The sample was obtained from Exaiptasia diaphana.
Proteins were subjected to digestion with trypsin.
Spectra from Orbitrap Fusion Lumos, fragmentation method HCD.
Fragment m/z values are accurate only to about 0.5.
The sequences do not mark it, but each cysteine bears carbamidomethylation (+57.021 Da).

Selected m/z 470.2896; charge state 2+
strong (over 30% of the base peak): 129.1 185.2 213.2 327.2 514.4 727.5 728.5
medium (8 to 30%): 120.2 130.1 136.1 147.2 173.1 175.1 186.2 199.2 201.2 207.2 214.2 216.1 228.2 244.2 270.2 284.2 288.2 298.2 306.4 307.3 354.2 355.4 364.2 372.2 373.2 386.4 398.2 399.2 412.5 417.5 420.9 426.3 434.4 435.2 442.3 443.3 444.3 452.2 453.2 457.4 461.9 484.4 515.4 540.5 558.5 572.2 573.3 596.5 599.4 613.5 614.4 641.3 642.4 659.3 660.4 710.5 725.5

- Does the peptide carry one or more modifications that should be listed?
  None.

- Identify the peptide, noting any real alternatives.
  VINVGGRPK [very high, 99%]

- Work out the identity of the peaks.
  y1 147.2; y2 244.2; y4 457.4; y5 514.4; y6 613.5; y6^2 307.3; y7 727.5; b2 213.2; b3 327.2; b4 426.3; y1-18 129.1; a2 185.2; y5 M+1 515.4; y6 M+1 614.4; y7 M+1 728.5

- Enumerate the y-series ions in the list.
  y1, y2, y4, y5, y6 and y7.

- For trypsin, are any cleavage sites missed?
  No, none.

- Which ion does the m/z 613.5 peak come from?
  Peak m/z 613.5 -> y6: the last 6 residues (VGGRPK), charge 1+.